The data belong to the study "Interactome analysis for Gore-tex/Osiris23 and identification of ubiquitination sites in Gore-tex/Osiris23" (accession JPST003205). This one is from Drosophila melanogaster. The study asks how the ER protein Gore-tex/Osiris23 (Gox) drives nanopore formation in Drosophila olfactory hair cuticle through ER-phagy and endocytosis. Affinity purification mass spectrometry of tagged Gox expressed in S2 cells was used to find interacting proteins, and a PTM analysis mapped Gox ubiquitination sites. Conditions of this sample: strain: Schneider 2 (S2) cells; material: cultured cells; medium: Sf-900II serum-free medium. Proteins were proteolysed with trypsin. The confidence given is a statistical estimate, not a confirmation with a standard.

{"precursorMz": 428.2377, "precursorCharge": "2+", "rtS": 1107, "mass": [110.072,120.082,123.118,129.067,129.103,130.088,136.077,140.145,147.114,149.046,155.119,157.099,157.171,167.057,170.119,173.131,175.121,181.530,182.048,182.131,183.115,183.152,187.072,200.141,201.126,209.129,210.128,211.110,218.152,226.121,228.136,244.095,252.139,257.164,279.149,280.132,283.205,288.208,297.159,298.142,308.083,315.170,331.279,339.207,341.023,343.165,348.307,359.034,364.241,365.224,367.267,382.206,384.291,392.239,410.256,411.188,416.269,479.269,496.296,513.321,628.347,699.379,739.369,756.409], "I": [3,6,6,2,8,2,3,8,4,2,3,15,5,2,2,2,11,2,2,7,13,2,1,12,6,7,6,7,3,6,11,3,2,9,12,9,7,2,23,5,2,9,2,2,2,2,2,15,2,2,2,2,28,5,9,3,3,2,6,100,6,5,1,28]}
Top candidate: VGADPQLR
Confidence: 99%
Monoisotopic mass: 854.4610 Da
Precursor error: -0.2 ppm
Matched intensity: 52%
Bond coverage: 7 of 7
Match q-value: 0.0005
Source protein: Single-stranded DNA-binding protein, mitochondrial (mtSSB, P54622)
Precursor neutral mass: 854.461 Da
Identified fragments: 129.067 internal GA, 129.103 a2, 157.099 b2, 175.121 y1, 187.072 internal AD, 200.141 a3, 210.128 b3-H2O, 226.121 internal PQ, 228.136 b3, 244.095 internal GAD, 257.164 y4^2, 288.208 y2, 315.170 a4, 339.207 internal PQL, 343.165 b4, 416.269 y3, 496.296 y4-NH3, 513.321 y4, 628.347 y5, 699.379 y6, 756.409 y7